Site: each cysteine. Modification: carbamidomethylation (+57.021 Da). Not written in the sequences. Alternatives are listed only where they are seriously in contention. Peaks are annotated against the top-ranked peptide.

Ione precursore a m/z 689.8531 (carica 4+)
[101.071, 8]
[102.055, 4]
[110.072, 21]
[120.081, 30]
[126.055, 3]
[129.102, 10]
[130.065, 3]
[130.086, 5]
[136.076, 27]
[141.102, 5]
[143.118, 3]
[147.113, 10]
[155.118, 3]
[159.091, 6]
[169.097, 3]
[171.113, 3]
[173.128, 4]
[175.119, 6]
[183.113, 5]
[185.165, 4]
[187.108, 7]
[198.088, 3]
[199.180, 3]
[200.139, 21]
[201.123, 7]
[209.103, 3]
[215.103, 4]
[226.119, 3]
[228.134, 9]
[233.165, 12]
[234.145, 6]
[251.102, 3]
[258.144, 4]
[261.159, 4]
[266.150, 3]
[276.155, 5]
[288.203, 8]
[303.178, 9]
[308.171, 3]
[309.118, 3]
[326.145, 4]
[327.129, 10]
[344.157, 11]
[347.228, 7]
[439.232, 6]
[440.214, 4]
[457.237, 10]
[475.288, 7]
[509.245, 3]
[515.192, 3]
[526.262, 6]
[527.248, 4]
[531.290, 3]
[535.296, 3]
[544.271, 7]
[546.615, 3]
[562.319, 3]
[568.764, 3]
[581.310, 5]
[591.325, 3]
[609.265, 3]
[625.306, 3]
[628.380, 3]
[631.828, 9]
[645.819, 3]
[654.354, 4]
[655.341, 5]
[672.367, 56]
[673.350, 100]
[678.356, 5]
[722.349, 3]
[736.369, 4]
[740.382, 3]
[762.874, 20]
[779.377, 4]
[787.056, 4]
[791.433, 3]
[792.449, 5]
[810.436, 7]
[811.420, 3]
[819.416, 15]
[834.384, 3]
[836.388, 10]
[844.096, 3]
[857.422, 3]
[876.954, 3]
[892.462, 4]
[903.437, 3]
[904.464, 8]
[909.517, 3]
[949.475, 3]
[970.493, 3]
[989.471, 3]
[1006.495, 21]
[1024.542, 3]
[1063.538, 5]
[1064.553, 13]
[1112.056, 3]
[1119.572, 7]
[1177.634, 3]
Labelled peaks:
- y1, 147.113
- y2, 276.155
- y7, 810.436
- y8, 909.517
- y9, 1024.542
- y10^2, 581.310
- y11^2, 631.828
- y13^2, 762.874
- y14^2, 819.416
- y14^3, 546.615
- y16^2, 904.464
- y21^3, 787.056
- b2, 228.134
- b5, 535.296
- b8, 836.388
- b9, 949.475
- b10, 1006.495
- b11, 1119.572
- y1-H2O, 129.102
- y1-NH3, 130.086
- y2-H2O, 258.144
- b10-NH3, 989.471
- a2, 200.139
- internal VAH, 308.171
- immonium E, 102.055
- immonium H, 110.072
- immonium F, 120.081
Putative peptide: NIVAHGDELGILFDTHDVHGNLIEK (0.99)
Modifications: none
Chemical formula: C122H190N34O39
Calculated monoisotopic mass: 2755.3929 Da
Intensity explained: 33%
Backbone bonds with an ion: 15 of 24
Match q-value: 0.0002
Order taken from the database: N1-I2, V3-A4, G6-E8, F13-D14, H19-I23

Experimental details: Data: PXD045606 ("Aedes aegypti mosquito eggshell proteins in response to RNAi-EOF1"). Species sampled: Aedes aegypti aegypti. Aedes aegypti females were injected with dsRNA against eggshell organizing factor 1 (EOF1) or a firefly luciferase control, then blood fed. Eggshells from mature follicles were isolated and their proteins compared by proteomics to find proteins changed by EOF1 knockdown. Experimental condition: material: eggshell from mature ovarian follicles; extract: 6 M guanidine hydrochloride extraction, gel band; time: 4 days after blood meal. The protein sample was treated with trypsin for digestion. Acquisition was done on Q Exactive Plus.